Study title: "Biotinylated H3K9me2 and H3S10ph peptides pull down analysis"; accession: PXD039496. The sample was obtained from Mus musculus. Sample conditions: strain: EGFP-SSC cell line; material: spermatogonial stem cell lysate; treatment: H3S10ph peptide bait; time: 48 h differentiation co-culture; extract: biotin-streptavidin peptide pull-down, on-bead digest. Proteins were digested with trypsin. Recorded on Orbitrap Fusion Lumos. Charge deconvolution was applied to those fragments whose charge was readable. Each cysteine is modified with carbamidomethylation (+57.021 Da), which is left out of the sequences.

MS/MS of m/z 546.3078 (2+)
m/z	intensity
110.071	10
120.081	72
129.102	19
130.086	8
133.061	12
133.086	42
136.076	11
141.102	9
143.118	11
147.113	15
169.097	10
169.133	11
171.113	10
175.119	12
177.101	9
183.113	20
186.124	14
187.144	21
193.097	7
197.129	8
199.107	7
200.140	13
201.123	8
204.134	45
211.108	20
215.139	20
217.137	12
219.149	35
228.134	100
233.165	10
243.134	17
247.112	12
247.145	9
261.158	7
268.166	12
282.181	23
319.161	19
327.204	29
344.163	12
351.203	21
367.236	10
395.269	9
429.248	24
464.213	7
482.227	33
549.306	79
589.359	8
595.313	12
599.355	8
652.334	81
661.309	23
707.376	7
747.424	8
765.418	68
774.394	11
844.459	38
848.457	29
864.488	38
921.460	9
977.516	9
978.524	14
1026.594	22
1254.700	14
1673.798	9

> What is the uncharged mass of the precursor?
1090.601 Da = 2 × (m/z − 1.00728).

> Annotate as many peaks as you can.
y1 = 147.113 | y2 = 204.134 | y3 = 319.161 | y4 = 482.227 | y5 = 595.313 | y6 = 652.334 | y7 = 765.418 | y8 = 864.488 | y9 = 978.524 | b2 = 228.134 | b3 = 327.204 | y1-H2O = 129.102 | y1-NH3 = 130.086 | y2-H2O = 186.124 | y4-H2O = 464.213 | b2-NH3 = 211.108 | a2 = 200.140 | imm(Y) = 136.076

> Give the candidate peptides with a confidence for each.
LNVLGIYDGK
ID confidence: secure
Could also be: none

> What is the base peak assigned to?
At m/z 228.134 the ion is b2, which denotes the first 2 residues (LN), charge 1+.

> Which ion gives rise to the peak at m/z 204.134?
At m/z 204.134 the ion is y2, which denotes the last 2 residues (GK), charge 1+.

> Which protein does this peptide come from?
Melanoma-associated antigen B4 (Mageb4, A2A9R3), residues 227 to 236.

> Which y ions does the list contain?
y1, y2, y3, y4, y5, y6, y7, y8 and y9.